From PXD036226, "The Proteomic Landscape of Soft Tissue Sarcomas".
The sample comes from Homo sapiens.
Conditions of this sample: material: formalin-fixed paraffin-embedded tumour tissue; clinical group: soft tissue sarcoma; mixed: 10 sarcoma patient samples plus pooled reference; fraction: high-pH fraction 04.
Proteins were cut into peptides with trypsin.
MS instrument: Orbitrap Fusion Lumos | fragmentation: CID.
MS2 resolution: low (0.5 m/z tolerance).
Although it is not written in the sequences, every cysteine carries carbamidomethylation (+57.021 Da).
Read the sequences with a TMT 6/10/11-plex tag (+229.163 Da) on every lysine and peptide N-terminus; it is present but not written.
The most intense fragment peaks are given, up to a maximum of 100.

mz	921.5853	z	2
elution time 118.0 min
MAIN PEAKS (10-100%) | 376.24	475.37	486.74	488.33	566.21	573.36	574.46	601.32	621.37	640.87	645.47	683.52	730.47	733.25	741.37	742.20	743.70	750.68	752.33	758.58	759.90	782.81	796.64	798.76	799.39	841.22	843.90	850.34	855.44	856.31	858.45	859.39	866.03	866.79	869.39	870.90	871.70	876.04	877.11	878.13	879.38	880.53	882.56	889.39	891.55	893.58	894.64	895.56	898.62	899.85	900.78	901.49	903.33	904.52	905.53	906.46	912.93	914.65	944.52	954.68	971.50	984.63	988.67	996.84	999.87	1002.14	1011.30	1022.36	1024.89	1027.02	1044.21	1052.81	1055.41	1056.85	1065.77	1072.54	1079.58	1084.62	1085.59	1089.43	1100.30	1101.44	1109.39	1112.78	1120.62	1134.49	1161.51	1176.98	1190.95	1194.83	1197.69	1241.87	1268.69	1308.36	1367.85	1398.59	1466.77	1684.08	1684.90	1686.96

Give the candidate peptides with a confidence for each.
#1 SGNLEQLLLAVVK [near certain]

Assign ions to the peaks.
1084.62 b8
376.24 y1
1367.85 b11
1268.69 b10
1197.69 b9
912.93 precursor-H2O(2+)
475.37 y2
645.47 y4
971.50 b7
858.45 b6
758.58 y5
1241.87 y9
871.70 y6
1466.77 b12
574.46 y3
984.63 y7
1112.78 y8
730.47 b5
488.33 b3
859.39 b6 13C
1085.59 b8 13C
621.37 y9(2+)
601.32 b4
573.36 a4

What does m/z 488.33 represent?
The ion b3 accounts for m/z 488.33: the first 3 residues (SGN), charge 1+.